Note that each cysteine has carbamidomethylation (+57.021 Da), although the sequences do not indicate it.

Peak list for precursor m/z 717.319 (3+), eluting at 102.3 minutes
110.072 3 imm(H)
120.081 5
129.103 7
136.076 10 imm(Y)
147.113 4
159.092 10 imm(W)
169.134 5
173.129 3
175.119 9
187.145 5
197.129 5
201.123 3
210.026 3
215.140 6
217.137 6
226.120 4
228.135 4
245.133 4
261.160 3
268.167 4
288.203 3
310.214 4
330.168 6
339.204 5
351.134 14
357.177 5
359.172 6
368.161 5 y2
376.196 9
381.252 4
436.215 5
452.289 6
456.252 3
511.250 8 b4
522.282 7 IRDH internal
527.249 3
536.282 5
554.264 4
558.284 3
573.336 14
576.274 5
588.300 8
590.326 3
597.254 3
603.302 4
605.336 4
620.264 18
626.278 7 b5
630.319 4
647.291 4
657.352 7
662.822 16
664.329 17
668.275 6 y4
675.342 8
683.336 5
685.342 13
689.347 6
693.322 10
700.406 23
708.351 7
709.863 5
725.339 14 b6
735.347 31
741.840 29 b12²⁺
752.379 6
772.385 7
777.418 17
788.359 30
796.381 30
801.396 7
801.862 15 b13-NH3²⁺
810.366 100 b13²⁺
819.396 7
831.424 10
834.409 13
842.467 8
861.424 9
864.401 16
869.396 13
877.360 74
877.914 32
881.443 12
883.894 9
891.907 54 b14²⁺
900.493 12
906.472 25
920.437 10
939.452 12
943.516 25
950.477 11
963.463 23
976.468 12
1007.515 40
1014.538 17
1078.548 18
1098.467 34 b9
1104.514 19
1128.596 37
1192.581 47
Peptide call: KMNHDVEEDIRDHYWY
Assignment confidence: 90%
Also possible: none close
Calculated monoisotopic mass: 2148.9323 Da; Matched intensity: 23%; Cleavages seen: 7 of 15; Protein: Putative vivax protein (BN1205_068710, B9PN13); Species: Toxoplasma gondii; Measured neutral mass: 2148.935 Da

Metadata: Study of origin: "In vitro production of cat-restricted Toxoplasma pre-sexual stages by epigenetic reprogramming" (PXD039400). Organisms in this study: Homo sapiens and Toxoplasma gondii RH. The proteins had been digested by trypsin. MS used: Q Exactive HF.